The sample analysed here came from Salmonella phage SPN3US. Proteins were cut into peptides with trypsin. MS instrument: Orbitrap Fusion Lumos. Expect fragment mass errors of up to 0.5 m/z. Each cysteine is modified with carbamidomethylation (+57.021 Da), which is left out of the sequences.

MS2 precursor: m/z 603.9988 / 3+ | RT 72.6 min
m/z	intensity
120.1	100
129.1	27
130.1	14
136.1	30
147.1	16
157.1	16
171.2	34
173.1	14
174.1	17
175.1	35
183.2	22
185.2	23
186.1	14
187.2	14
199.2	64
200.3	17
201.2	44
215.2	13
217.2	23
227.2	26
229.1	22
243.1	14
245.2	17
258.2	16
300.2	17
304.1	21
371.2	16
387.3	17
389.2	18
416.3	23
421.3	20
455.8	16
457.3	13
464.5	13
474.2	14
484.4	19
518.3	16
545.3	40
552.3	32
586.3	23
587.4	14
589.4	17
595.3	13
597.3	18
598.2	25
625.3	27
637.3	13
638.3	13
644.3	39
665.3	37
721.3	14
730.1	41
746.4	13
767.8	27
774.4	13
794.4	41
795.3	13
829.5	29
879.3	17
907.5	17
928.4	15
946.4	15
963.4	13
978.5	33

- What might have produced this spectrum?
  IIAGEIQANAGQVEAAVR (0.99)

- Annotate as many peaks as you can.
  - 173.1: y3^2
- 175.1: y1
- 199.2: a2
- 227.2: b2
- 416.3: y4
- 455.8: b9^2
- 484.4: b5
- 545.3: y5
- 597.3: b6
- 644.3: y6
- 829.5: y8

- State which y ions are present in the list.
  y1, y3, y4, y5, y6 and y8.

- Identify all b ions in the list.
  b2, b5, b6 and b9.

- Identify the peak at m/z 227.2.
  The peak at m/z 227.2 is the ion b2, which here means the first 2 residues (II), charge 1+.